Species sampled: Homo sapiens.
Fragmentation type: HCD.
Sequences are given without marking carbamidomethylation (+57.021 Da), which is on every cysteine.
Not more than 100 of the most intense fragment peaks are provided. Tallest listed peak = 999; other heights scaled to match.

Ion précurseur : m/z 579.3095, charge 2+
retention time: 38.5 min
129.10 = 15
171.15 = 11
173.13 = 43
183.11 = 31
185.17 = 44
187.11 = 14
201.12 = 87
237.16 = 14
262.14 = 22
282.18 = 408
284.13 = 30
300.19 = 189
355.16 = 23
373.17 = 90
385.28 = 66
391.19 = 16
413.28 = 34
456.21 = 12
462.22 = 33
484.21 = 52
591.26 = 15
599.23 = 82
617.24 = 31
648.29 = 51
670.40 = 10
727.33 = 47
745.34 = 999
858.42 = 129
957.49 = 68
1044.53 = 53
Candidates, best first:
1. LSVIPGEAEDK [firm]
Modified residues: none
Molecular formula: C50H84N12O19
Precursor mass error: +5.9 ppm
Backbone bonds with an ion: 9 of 10
Protein: Thioredoxin domain-containing protein 15 (TXNDC15, Q96J42)
Protein's organism: Homo sapiens
Observed mass: 1156.604 Da
Order not shown by the fragments: D10-K11
Matched peaks: 129.10 (y1-H2O), 173.13 (a2), 183.11 (b2-H2O), 187.11 (internal-SV), 201.12 (b2), 262.14 (y2), 282.18 (b3-H2O), 284.13 (internal-PGE), 300.19 (b3), 355.16 (internal-PGEA), 373.17 (y7++), 385.28 (a4), 391.19 (y3), 413.28 (b4), 462.22 (y4), 484.21 (internal-PGEAE), 591.26 (y5), 599.23 (internal-PGEAED), 648.29 (y6), 727.33 (y7-H2O), 745.34 (y7), 858.42 (y8), 957.49 (y9), 1044.53 (y10)